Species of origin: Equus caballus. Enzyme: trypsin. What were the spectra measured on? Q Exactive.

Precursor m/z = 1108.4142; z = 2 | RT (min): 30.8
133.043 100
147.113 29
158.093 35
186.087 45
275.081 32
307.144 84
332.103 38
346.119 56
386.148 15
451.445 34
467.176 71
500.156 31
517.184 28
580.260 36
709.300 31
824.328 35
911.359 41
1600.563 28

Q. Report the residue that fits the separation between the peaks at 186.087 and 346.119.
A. The difference is 160.032, which corresponds to cysteine (C) with carbamidomethylation, residue mass 160.031.

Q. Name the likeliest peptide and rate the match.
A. NAC(+57.02)NGVNDC(+57.02)GDQSDELC(+57.02)C(+57.02)K (0.99)

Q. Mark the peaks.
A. 133.043 -> Imm-C(cam) | 147.113 -> y1 | 158.093 -> a2 | 186.087 -> b2 | 275.081 -> C(+57.02)N internal | 307.144 -> y2 | 332.103 -> C(+57.02)NG internal | 346.119 -> b3 | 467.176 -> y3 | 500.156 -> b5-NH3 | 517.184 -> b5 | 580.260 -> y4 | 709.300 -> y5 | 824.328 -> y6 | 911.359 -> y7 | 1600.563 -> y13

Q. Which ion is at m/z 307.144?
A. At m/z 307.144 the ion is y2, which denotes the last 2 residues (CK), charge 1+.

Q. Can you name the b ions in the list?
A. b2, b3 and b5.

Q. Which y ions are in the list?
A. y1, y2, y3, y4, y5, y6, y7 and y13.

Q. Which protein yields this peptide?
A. Complement factor I (CFI, A0A9L0RE17), residues 298 to 316.